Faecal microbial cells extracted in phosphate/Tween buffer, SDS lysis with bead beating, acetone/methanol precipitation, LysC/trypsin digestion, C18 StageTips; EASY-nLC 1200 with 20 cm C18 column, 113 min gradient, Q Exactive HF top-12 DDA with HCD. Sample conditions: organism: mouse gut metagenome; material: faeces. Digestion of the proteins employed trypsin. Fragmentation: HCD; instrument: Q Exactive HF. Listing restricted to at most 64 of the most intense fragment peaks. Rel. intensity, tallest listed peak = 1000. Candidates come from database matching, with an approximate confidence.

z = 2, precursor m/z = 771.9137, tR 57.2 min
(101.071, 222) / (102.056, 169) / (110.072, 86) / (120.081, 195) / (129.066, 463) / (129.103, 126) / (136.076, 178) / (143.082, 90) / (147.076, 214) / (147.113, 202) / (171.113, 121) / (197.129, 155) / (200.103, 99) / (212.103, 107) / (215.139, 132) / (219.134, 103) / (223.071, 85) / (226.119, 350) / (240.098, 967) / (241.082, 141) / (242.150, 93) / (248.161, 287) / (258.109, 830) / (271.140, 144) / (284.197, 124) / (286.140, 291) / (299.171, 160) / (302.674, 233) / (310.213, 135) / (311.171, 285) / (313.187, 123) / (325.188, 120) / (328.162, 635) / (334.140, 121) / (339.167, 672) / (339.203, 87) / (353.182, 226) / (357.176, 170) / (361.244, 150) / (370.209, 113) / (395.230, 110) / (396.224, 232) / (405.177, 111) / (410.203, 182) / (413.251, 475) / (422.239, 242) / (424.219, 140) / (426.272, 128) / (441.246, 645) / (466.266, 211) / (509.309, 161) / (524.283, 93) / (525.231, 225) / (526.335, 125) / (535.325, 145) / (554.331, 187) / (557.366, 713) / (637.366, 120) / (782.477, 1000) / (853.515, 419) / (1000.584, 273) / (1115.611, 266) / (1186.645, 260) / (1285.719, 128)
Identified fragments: {"y7": 782.477, "b2-H2O": 240.098, "b2": 258.109, "y5": 557.366, "b3-H2O": 339.167, "y8": 853.515, "int. PQ": 226.119, "int. VAD": 286.140, "y2": 248.161, "y9": 1000.584, "y10": 1115.611, "y11": 1186.645, "int. PQPV": 422.239, "b5-H2O": 525.231, "immonium Q": 101.071, "y1": 147.113, "immonium F": 120.081, "b4-H2O": 410.203, "b3": 357.176, "a1": 102.056, "int. QVA": 299.171, "int. PV": 197.129, "y3": 361.244, "int. PQPVI": 535.325, "b2-NH3": 241.082, "int. PVI": 310.213, "int. IT": 215.139, "y12": 1285.719, "y1-H2O": 129.103, "int. ADF": 334.140, "int. VA": 171.113, "int. QPV": 325.188, "int. ADFA": 405.177}
Ranking:
  EQVADFAPQPVITK (99%)
Modifications: none; Chemical formula: C70H111N17O22; Explained intensity: 61%; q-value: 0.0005; Precursor neutral mass: 1541.813 Da; Order taken from the database: E1-Q2, P8-Q9, P10-V11